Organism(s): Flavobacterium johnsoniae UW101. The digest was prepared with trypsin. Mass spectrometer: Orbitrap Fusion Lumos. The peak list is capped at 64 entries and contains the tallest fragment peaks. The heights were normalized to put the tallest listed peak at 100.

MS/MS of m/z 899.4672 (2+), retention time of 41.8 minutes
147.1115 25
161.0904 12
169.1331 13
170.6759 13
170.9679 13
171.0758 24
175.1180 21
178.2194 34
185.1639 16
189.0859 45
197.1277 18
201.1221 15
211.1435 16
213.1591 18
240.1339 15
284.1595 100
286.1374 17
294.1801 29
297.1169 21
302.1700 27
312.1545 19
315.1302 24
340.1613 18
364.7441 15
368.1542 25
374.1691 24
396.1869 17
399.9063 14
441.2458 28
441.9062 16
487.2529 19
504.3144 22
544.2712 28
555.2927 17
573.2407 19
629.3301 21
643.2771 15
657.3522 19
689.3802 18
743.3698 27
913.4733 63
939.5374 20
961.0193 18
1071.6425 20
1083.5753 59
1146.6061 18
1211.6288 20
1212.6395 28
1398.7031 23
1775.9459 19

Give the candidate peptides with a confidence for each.
#1 TSIVDAGAGIGLNSTFFK - almost certain, 99%

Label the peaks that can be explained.
y_1 147.1115, a_2 161.0904, b_2-18 171.0758, int(IV-28) 185.1639, b_2 189.0859, int(SI) 201.1221, int(IV) 213.1591, b_3-18 284.1595, int(VDA) 286.1374, y_2 294.1801, b_3 302.1700, int(DAGA) 315.1302, int(TFF) 396.1869, y_3 441.2458, y_5 629.3301, y_6 743.3698, y_8 913.4733, y_10 1083.5753, y_12 1211.6288, y_12 M+1 1212.6395

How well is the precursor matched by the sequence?
The calculated m/z equals 899.4727; accordingly, the error equals -6.1 ppm.

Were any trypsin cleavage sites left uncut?
No site was missed.

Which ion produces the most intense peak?
m/z 284.1595 is labelled b_3-18, which refers to the first 3 residues (TSI), charge 1+ after loss of water.

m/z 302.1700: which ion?
The ion b_3 gives the peak at m/z 302.1700; it corresponds to the first 3 residues (TSI), charge 1+.